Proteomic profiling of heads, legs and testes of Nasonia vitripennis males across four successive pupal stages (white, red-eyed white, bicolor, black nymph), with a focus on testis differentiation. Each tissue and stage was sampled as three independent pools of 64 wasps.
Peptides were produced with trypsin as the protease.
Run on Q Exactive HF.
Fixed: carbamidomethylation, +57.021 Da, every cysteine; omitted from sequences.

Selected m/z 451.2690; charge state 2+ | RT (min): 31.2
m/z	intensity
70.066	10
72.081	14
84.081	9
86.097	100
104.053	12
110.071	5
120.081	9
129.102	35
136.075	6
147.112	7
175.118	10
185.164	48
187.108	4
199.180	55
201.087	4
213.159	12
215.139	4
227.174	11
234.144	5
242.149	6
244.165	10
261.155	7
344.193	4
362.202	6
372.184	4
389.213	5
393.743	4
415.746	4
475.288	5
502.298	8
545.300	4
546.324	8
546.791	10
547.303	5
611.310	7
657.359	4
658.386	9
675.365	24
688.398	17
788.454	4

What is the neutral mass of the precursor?
900.523 Da, which is the difference m/z − 1.00728 multiplied by 2.

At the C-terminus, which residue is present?
Lysine, symbol K.

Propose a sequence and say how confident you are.
LIEAIQSK (prob. 0.90)

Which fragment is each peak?
y1 at 147.112 | y2 at 234.144 | y3 at 362.202 | y4 at 475.288 | y5 at 546.324 | y6 at 675.365 | y7 at 788.454 | b2 at 227.174 | y1-H2O at 129.102 | y3-H2O at 344.193 | y6-H2O at 657.359 | a2 at 199.180 | internal EA at 201.087 | internal IQ at 242.149 | imm K-NH3 at 84.081 | imm L/I at 86.097

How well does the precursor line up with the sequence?
The deviation from the calculated m/z of 451.2713 is -5.1 ppm.

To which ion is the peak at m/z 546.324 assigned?
The peak at m/z 546.324 is the ion y5, which here means the last 5 residues (AIQSK), charge 1+.

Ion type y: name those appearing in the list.
y1, y2, y3, y4, y5, y6 and y7.